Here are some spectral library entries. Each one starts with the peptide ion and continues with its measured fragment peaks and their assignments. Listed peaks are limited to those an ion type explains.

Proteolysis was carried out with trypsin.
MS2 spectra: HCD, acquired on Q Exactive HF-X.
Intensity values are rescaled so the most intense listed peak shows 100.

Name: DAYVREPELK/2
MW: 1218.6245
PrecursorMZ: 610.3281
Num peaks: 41
101.1090 2 Imm-K
102.0566 2 Imm-E
129.1041 49 y1-18
130.0881 35 y1-17
136.0775 44 Imm-Y
147.1148 62 y1
159.0786 18 a2
187.0739 11 b2
215.1424 6 internal-EL-28
227.1056 5 internal-EP
242.1892 11 y2-18
243.1378 3 internal-EL
260.2003 73 y2
340.1901 2 internal-PEL
350.1393 14 b3
371.2352 2 y3-18
435.7614 2 y7^2+
449.2102 2 b4
486.2985 22 y4
508.7807 3 y8-17^2+
512.2526 3 internal-REPE
517.2944 15 y8^2+
552.8134 32 y9^2+
597.3298 2 y5-18
601.3242 7 precursor-18^2+
601.8162 8 precursor-17^2+
605.3105 7 b5
615.3394 2 y5
706.3621 7 a6
734.3556 24 b6
754.4223 4 y6-17
771.4497 10 y6
831.4118 3 b7
852.4973 2 y7-18
870.5153 14 y7
932.4631 12 a8
960.4545 100 b8
1016.5574 2 y8-17
1033.5778 9 y8
1045.5416 10 a9
1073.5396 35 b9
Probability correct: 99%

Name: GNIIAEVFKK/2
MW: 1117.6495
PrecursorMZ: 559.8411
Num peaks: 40
120.0825 8 Imm-F
129.1040 22 y1-18
130.0883 6 y1-17
144.0790 3 a2
147.1146 13 y1
155.0470 13 b2-17
157.1350 2 internal-IA-28
172.0739 99 b2
185.1309 4 internal-IA
199.1832 13 internal-II-28
200.1426 6 internal-NI-28
201.0904 3 internal-AE
201.1269 3 internal-EV-28
227.1784 6 internal-II
228.1374 3 internal-NI
229.1211 2 internal-EV
257.1638 31 a3
268.1321 4 b3-17
275.2114 16 y2
276.1744 18 internal-FK
285.1595 67 b3
300.1587 10 internal-AEV
314.1744 5 internal-IAE
375.2421 2 internal-VFK
381.2189 2 b4-17
398.2478 6 b4
413.2457 5 internal-IAEV
417.7606 6 y7^2+
422.2823 17 y3
447.2287 5 internal-AEVF
474.3087 12 y8^2+
521.3507 11 y4
551.3226 9 precursor-17^2+
632.3788 3 y5-18
650.3929 16 y5
703.4216 3 y6-18
721.4337 100 y6
816.5051 3 y7-18
834.5193 83 y7
947.6028 15 y8
Probability correct: 99%

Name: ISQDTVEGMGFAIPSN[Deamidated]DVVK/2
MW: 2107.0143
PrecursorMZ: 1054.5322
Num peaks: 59
101.0727 5 Imm-Q
129.1040 4 y1-18
130.0880 2 y1-17
147.1146 4 y1
173.1308 1 a2
201.1261 3 b2
216.1007 3 internal-SQ
217.0849 1 internal-DT
229.1219 2 internal-VE
244.0967 3 internal-QD
246.1837 3 y2
286.1440 2 internal-VEG
298.1440 3 internal-DTV-18
311.1759 2 b3-18
312.1591 1 b3-17
316.1537 1 internal-DTV
329.1870 1 b3
331.1298 6 internal-SQD
345.2544 3 y3
415.1527 3 internal-PSN[Deamidated]D
426.2032 2 b4-18
427.1900 2 b4-17
432.1775 4 internal-SQDT
444.2116 6 b4
445.2004 2 internal-DTVE
460.2832 9 y4
514.2233 5 internal-PSN[Deamidated]DV
527.2539 5 b5-18
545.2633 5 b5
575.3165 9 y5
613.2939 7 internal-PSN[Deamidated]DVV
626.3254 6 b6-18
627.3120 2 b6-17
644.3373 4 b6
662.3465 3 y6
741.3864 5 y7-18
755.3678 3 b7-18
759.3985 100 y7
773.3767 3 b7
812.3777 2 b8-18
872.4868 12 y8
943.5293 9 y9
961.4363 3 b9
1018.4571 2 b10
1045.5267 2 precursor-18^2+
1090.5901 5 y10
1147.6154 19 y11
1165.5380 1 b11
1218.5731 4 b12-18
1236.5641 3 b12
1278.6637 4 y12
1331.6371 2 b13-18
1335.6797 13 y13
1349.6569 1 b13
1446.7179 3 b14
1464.7289 11 y14
1563.7950 3 y15
1664.8309 2 y16
1779.8594 1 y17
Probability correct: 99%